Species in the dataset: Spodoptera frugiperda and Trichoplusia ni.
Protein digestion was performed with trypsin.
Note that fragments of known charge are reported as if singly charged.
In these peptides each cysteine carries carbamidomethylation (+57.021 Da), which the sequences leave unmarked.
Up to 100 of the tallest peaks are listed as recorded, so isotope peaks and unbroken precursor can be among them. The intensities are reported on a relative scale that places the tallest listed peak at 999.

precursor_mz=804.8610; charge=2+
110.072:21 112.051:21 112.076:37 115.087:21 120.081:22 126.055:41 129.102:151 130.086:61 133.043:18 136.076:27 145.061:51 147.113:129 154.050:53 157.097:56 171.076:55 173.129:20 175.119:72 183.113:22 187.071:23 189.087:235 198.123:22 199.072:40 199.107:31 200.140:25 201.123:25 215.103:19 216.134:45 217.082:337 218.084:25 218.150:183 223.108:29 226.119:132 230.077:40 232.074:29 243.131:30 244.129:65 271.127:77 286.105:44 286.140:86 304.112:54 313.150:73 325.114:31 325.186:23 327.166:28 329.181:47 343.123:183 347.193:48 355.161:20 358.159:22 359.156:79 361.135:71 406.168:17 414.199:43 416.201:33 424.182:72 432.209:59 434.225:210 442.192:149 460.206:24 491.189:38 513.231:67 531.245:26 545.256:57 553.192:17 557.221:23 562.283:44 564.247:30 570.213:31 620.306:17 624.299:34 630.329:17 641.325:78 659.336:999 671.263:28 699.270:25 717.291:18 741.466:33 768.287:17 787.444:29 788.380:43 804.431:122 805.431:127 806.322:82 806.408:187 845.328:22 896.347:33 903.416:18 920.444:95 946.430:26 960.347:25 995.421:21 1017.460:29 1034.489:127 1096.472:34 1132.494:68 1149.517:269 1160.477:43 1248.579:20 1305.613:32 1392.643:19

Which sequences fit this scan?
SESGVDNNFPQSEAK (0.99)

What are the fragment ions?
F immonium 120.081, y1-H2O 129.102, y1-NH3 130.086, internal SG 145.061, y1 147.113, internal GV 157.097, a2 189.087, internal PQ-CO 198.123, b2-H2O 199.072, y2-H2O 200.140, y2-NH3 201.123, internal VD 215.103, b2 217.082, b2 13C 218.084, y2 218.150, internal PQ 226.119, internal DN 230.077, internal SGV 244.129, b3-H2O 286.105, b3 304.112, internal PQS 313.150, y3-H2O 329.181, b4-H2O 343.123, y3 347.193, internal SGVD 359.156, b4 361.135, a5 432.209, y4 434.225, b5-H2O 442.192, b5 460.206, internal DNNF 491.189, internal PQSEA 513.231, y5-NH3 545.256, b6-H2O 557.221, y5 562.283, y6-H2O 641.325, y6 659.336, b7-H2O 671.263, y8-NH3 903.416, y8 920.444, y9-NH3 1017.460, y9 1034.489, y10-NH3 1132.494, y10 1149.517, y11 1248.579, y12 1305.613, y13 1392.643

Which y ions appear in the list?
y1, y2, y3, y4, y5, y6, y8, y9, y10, y11, y12 and y13.

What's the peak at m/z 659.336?
The m/z 659.336 peak is y6, meaning the last 6 residues (PQSEAK), charge 1+.

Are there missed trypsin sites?
None.